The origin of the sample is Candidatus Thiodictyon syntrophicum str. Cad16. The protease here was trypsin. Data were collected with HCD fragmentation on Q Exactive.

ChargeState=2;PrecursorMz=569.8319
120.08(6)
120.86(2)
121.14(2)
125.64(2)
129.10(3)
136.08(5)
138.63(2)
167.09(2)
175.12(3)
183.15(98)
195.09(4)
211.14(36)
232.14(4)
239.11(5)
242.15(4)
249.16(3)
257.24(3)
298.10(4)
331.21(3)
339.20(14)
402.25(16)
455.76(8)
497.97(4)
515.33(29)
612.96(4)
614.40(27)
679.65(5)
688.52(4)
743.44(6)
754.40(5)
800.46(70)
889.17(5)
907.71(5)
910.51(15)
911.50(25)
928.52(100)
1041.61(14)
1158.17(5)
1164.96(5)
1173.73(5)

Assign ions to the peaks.
175.12: y1, 232.14: y2, 331.21: y3, 402.25: y4, 515.33: y5, 614.40: y6, 743.44: y7, 800.46: y8, 928.52: y9, 1041.61: y10, 211.14: b2, 339.20: b3, 910.51: y9-H2O, 911.50: y9-NH3, 455.76: y9-H2O^2+, 183.15: a2, 242.15: int. IQ

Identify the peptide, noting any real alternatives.
PIQGEVLAVGR [high]

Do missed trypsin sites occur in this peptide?
None.

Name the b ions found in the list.
b2 and b3.

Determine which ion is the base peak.
The identity of the m/z 928.52 peak is y9: the last 9 residues (QGEVLAVGR), charge 1+.